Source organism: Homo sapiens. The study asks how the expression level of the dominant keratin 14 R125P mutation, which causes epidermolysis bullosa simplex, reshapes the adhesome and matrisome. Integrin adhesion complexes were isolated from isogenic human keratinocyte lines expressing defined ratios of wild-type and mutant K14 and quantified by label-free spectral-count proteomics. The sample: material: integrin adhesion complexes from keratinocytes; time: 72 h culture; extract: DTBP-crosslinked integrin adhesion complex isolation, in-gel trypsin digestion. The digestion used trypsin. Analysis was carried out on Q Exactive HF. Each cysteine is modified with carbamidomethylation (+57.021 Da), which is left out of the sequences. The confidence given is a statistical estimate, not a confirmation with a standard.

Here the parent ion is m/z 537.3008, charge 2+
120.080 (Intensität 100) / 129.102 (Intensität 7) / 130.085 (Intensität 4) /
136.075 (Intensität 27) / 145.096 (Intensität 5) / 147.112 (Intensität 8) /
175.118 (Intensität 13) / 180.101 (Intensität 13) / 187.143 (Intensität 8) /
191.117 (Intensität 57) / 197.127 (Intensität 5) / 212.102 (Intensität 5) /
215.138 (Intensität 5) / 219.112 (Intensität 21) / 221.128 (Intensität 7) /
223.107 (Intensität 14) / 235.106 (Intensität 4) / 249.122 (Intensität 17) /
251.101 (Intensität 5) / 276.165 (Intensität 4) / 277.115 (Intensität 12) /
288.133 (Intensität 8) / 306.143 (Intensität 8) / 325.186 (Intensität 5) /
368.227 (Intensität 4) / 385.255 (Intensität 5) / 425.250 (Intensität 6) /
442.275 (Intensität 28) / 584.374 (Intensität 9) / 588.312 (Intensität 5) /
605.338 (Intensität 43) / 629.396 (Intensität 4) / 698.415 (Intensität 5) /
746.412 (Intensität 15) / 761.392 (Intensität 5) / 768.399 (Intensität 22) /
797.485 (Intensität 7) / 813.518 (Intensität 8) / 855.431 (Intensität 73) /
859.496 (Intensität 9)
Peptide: FEVNPNLIK
Reliability: 0.99
Modified residues: none; Calculated mass: 1072.5917 Da; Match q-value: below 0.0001; Protein: CTP synthase 2 (CTPS2, Q9NRF8); Stretches of unproven order: F1-E2, P5-I8
Interpreted peaks: immonium F at 120.080 | y1-18 at 129.102 | y1-17 at 130.085 | y1 at 147.112 | a2 at 249.122 | b2 at 277.115 | int(PNL) at 325.186 | y5 at 584.374 | y6 at 698.415 | y7 at 797.485